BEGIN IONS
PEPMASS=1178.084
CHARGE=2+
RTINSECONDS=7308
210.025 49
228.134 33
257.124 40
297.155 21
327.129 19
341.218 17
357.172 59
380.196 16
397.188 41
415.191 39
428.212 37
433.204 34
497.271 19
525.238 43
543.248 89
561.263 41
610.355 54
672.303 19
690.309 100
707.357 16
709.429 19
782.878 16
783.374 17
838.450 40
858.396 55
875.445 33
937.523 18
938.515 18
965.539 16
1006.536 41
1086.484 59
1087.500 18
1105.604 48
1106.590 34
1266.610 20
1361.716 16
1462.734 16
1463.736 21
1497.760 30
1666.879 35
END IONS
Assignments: 433.204 [y5], 561.263 [y6 +Q], 1497.760 [y15], 357.172 [b4], 428.212 [b5 +A], 543.248 [b6 +D], 690.309 [b7 +F], 858.396 [b9 +PA], 1086.484 [b11 +PM], 415.191 [y5-H2O], 525.238 [b6-H2O], 672.303 [b7-H2O], 228.134 [int. VQ], 257.124 [int. QQ], 297.155 [int. PAQ], 341.218 [int. IVQ], 397.188 [int. PAPM], 497.271 [int. PAQTV], 610.355 [int. PAQTVI]
Likeliest peptide: DALGADFPAPMPAQTVIVQQSAGA
Match probability: 0.90
Runners-up: -
Molecular formula: C103H163N27O34S; Source protein: Small-conductance mechanosensitive channel (PA4925, Q9HUN9); Protein positions: 260-283; Protein's organism: Pseudomonas aeruginosa

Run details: The origin of the sample is Pseudomonas aeruginosa PAO1. The sample: strain: PAO1; material: cell lysate; medium: iron-starvation medium. Enzymatic digestion was performed using trypsin. Data were collected on Q Exactive.